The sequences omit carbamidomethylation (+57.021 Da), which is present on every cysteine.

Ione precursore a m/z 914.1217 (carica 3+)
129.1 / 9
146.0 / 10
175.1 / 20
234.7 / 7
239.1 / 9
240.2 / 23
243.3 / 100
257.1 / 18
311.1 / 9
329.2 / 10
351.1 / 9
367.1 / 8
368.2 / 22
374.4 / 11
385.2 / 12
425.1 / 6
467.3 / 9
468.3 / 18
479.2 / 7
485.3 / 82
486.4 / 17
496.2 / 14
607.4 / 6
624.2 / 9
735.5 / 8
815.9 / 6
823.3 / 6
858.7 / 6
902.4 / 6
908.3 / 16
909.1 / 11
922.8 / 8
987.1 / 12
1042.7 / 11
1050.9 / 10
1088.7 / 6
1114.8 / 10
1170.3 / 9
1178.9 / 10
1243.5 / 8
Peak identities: 243.3 -> y4++, 485.3 -> y4, 240.2 -> b2-NH3, 368.2 -> b3-NH3, 175.1 -> y1, 257.1 -> b2, 468.3 -> y4-NH3, 486.4 -> y4 iso1, 908.3 -> precursor-H2O+++, 496.2 -> b4-NH3, 385.2 -> b3, 374.4 -> y6++, 1114.8 -> y18++, 1050.9 -> y17++, 1178.9 -> y19++, 467.3 -> y4-H2O, 624.2 -> b5-NH3, 239.1 -> b2-H2O, 129.1 -> b2++, 922.8 -> y15++, 367.1 -> b3-H2O, 858.7 -> y14++
Rank 1: QQQQQQQQQQQQQQSIFDPGRR
Assignment confidence: 0.90
Molecular formula: C111H178N42O40
Calculated monoisotopic mass: 2739.3185 Da
Precursor mass error: +9.0 ppm
Bond coverage: 9 of 21
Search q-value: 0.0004
Protein's organism: Saccharomyces cerevisiae
Measured neutral mass: 2739.343 Da

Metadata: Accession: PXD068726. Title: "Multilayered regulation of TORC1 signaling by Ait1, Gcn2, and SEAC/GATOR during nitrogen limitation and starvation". Biological source: Saccharomyces cerevisiae. The peptides result from digestion with trypsin. Data acquired on Orbitrap Fusion Lumos. The fragment scans are low resolution (about ±0.5 m/z).